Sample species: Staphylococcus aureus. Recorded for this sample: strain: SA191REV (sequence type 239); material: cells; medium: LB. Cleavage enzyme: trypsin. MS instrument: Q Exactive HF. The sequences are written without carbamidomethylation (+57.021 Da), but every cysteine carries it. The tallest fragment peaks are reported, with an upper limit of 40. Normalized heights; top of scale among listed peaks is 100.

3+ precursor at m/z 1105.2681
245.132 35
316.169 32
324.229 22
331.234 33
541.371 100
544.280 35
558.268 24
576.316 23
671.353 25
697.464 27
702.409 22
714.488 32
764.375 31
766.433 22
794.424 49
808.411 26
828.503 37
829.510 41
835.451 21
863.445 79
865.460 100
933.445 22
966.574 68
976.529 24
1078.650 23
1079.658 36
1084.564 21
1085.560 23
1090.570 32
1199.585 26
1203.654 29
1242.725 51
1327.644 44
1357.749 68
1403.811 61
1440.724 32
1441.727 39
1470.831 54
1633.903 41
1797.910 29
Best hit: MIALDLHAPQIQGFFDIPIDHLMGVPILAK
How sure: 0.90
PTMs: none | Formula: C155H245N37O39S2 | Calculated mass: 3312.7767 Da | Error: +1.7 ppm | Intensity explained: 48% | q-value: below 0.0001 | Protein's organism: Staphylococcus aureus | Precursor neutral mass: 3312.782 Da
Fragment ions: {"y5+": 541.371, "b8+": 865.460, "y13+": 1403.811, "b7+": 794.424, "y8+": 828.503, "b2+": 245.132, "b5+": 544.280, "y3+": 331.234, "b10+": 1090.570, "b3+": 316.169, "b11+": 1203.654, "b16+": 1797.910, "y7+": 697.464, "internal-PQIQGF": 671.353, "y10+": 1078.650, "internal-PIDHL": 576.316, "internal-IPI": 324.229, "y13++": 702.409, "a7+": 766.433}